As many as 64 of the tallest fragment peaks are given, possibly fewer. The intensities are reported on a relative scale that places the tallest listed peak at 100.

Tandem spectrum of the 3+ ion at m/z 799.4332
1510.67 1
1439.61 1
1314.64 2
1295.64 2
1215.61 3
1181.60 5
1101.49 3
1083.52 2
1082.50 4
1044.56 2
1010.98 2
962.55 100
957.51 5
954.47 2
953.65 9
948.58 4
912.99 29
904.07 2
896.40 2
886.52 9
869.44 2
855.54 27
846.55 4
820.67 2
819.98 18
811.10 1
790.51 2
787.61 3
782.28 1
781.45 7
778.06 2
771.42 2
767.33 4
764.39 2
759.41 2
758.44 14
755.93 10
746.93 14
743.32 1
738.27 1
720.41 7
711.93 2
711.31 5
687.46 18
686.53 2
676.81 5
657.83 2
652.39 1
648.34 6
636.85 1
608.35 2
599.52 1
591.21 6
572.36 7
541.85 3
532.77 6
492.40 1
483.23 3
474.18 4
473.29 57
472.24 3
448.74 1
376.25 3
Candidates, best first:
1. (tmt)-ELHTADSVVNGSAQADVPK(tmt) | 0.99
Formula: C97[13C]8H172N26[15N]2O35
Precursor error: +1.2 ppm
Explained intensity: 86%
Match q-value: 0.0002
Protein's organism: Homo sapiens
Precursor neutral mass: 2395.278 Da
Residues whose order the peaks leave open: E1-L2, H3-A5, S7-V8
Fragment annotation: {"y1": 376.25, "b2": 472.24, "y2": 473.29, "y2 13C": 474.18, "b8 2+": 541.85, "y3": 572.36, "b10 2+": 648.34, "b11 2+": 676.81, "y4": 687.46, "b12-H2O 2+": 711.31, "b12 2+": 720.41, "b13-H2O 2+": 746.93, "b13 2+": 755.93, "y5": 758.44, "y5 13C": 759.41, "b5": 781.45, "b5 13C": 782.28, "b14 2+": 819.98, "b15-H2O 2+": 846.55, "b15 2+": 855.54, "y6": 886.52, "b6": 896.40, "b16-H2O 2+": 904.07, "b16 2+": 912.99, "b17-H2O 2+": 953.65, "y7": 957.51, "b17 2+": 962.55, "y8": 1044.56, "b8": 1082.50, "b8 13C": 1083.52, "y9": 1101.49, "b9": 1181.60, "y10": 1215.61, "b10": 1295.64}

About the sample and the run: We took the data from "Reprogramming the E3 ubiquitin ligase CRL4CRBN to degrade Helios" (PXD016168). The sample is from Homo sapiens. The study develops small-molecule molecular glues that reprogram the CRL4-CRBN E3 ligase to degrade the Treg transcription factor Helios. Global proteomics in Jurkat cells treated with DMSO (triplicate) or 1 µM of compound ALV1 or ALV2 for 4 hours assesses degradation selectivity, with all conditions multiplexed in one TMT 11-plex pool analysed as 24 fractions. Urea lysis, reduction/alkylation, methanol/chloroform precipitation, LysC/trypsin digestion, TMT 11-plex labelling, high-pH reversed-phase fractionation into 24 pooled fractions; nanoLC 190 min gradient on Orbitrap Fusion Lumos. Experimental condition: run type: fraction series; strain: Jurkat; material: cells; health: T-cell acute lymphoblastic leukemia cell line; time: 4 hours; tmt channels: vehicle (DMSO) x3, ALV1 1 µM, ALV2 1 µM; fraction: 5. Enzymatic digestion was performed using trypsin. The spectra come from Orbitrap Fusion Lumos, and fragmentation was by CID. Fragment masses are of low resolution, good to about 0.5 m/z.